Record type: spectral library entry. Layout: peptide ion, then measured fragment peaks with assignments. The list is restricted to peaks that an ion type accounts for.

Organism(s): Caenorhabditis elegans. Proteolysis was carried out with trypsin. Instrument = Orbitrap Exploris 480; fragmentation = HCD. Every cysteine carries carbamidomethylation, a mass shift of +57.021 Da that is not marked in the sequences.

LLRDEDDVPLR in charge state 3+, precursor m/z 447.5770
158.092 : 3 y1-NH3, 175.118 : 31 y1, 183.149 : 4 internal PL-CO, 193.131 : 30 y3^2+
197.128 : 3 internal VP, 199.179 : 10 a2, 211.145 : 2 internal PL, 227.176 : 3 b2
288.201 : 10 y2, 300.178 : 2 y5^2+, 367.243 : 3 y3-H2O, 368.227 : 6 y3-NH3
371.690 : 4 b6^2+, 383.274 : 2 b3, 385.254 : 100 y3, 429.201 : 6 b7^2+
484.323 : 9 y4, 516.201 : 2 internal RDED, 557.775 : 9 y9^2+, 599.347 : 6 y5
614.317 : 12 y10^2+, 742.364 : 8 b6, 839.386 : 3 b7-H2O, 857.395 : 82 b7
956.465 : 3 b8
Assignment confidence: almost certain, 99%

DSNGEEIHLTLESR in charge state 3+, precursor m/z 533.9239
175.070 : 100 a2, 175.117 : 53 y1, 203.066 : 45 b2, 262.150 : 33 y2
364.233 : 27 internal IHL, 428.232 : 39 y7^2+, 484.777 : 15 y8^2+, 485.277 : 16 y8^2+ iso1
549.299 : 19 y9^2+, 605.322 : 55 y5, 642.331 : 68 y11^2+, 690.833 : 44 y12-NH3^2+
699.352 : 28 y12^2+, 718.402 : 58 y6, 855.464 : 61 y7
Assignment confidence: almost certain, 99%

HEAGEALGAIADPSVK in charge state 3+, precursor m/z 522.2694
129.065 : 4 internal AG, 129.102 : 24 y1-H2O, 143.118 : 13 internal LG-CO, 147.112 : 12 y1
157.133 : 14 internal AL-CO, 171.113 : 6 internal LG, 185.093 : 4 internal PS, 185.127 : 12 internal AL
239.111 : 4 a2, 242.148 : 12 internal ALG, 246.179 : 8 y2, 267.107 : 14 b2
298.127 : 6 b6^2+, 333.212 : 8 y3, 354.667 : 9 b7^2+, 365.208 : 6 y7^2+
383.179 : 17 b8^2+, 412.253 : 7 y4-H2O, 430.264 : 100 y4, 496.214 : 4 a5
506.197 : 4 b5-H2O, 524.206 : 27 b5, 545.291 : 23 y5, 567.249 : 10 a6
577.237 : 9 b6-H2O, 595.244 : 94 b6, 616.327 : 81 y6, 680.331 : 6 a7
708.331 : 14 b7, 729.411 : 38 y7, 747.334 : 4 b8-H2O, 765.349 : 47 b8
800.453 : 13 y8, 818.370 : 4 b9-H2O, 836.384 : 43 b9, 857.466 : 39 y9
Assignment confidence: almost certain, 99%

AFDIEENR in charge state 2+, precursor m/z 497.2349
120.080 : 100 Imm-F, 158.092 : 3 y1-NH3, 175.118 : 17 y1, 191.117 : 66 a2
219.111 : 19 b2, 235.107 : 32 internal FD-CO, 244.093 : 3 internal EN, 263.101 : 12 internal FD
265.117 : 10 y4-H2O^2+, 289.160 : 17 y2, 334.137 : 20 b3, 418.204 : 11 y3
529.234 : 3 y4-H2O, 547.244 : 34 y4, 660.327 : 34 y5, 758.328 : 3 y6-NH3
775.355 : 77 y6, 922.427 : 5 y7
Assignment confidence: almost certain, 99%

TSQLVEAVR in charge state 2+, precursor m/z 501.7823
161.091 : 30 a2, 171.075 : 8 b2-H2O, 175.118 : 25 y1, 188.103 : 3 internal SQ-CO
189.086 : 22 b2, 214.154 : 6 internal QL-CO, 216.097 : 16 internal SQ, 242.148 : 5 internal QL
274.187 : 6 y2, 287.169 : 4 y5^2+, 299.133 : 14 b3-H2O, 317.144 : 15 b3
329.182 : 5 internal SQL, 345.223 : 23 y3, 398.736 : 37 y7-H2O^2+, 430.227 : 9 b4
442.744 : 5 y8-NH3^2+, 456.252 : 4 y4-H2O, 474.264 : 60 y4, 492.775 : 3 p-H2O^2+
573.333 : 100 y5, 686.416 : 94 y6, 797.448 : 18 y7-NH3, 814.476 : 38 y7
883.492 : 3 y8-H2O, 901.505 : 6 y8
Assignment confidence: almost certain, 99%